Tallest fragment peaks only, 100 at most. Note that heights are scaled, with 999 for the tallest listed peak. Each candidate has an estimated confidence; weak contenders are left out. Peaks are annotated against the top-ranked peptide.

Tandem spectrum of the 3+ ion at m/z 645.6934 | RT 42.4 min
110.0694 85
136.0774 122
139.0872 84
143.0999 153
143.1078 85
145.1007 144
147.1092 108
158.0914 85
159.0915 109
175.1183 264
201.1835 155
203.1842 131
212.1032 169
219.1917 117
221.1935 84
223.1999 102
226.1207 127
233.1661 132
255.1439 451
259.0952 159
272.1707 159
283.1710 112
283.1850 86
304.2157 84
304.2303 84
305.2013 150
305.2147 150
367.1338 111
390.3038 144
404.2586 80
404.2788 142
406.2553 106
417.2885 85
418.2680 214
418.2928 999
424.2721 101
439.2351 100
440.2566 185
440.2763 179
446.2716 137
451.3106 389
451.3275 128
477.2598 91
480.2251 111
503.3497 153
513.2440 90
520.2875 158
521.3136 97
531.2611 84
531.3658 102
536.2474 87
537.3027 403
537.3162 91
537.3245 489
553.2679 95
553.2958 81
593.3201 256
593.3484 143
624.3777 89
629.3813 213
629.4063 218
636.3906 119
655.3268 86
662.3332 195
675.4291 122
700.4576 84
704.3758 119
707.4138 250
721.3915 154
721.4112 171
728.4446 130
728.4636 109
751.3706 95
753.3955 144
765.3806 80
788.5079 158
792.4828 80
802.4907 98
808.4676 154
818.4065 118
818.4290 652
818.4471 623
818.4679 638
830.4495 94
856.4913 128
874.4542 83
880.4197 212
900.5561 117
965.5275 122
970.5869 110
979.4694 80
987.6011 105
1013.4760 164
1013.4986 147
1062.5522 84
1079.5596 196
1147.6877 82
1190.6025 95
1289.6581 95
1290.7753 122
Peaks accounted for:
mz,ion
175.1183,y1
446.2716,y4
593.3484,y5
721.3915,y6
818.4471,y7
965.5275,y8
1079.5596,y9
418.2928,b1
629.3813,b4
728.4636,b5
158.0914,y1-NH3
704.3758,y6-NH3
1062.5522,y9-NH3
1190.6025,y10-NH3
1289.6581,y11-NH3
390.3038,a1
212.1032,PGG internal
553.2679,PGGVQN internal
Likeliest peptide: [iTRAQ8plex]-LPGGVQNFPQFSALR
Assignment confidence: 99%
Modified residues: an iTRAQ 8-plex tag on the N-terminus; Chemical formula: C82[13C]7H139N24[15N]O23; Precursor error: -5.0 ppm; Bond coverage: 10 of 14; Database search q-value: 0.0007; Stretches of unproven order: P2-G4, S12-L14

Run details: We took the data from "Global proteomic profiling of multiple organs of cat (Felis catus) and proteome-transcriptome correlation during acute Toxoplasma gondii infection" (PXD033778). The sample is from Felis catus. The digest was prepared with trypsin. Acquisition was done on TripleTOF 5600.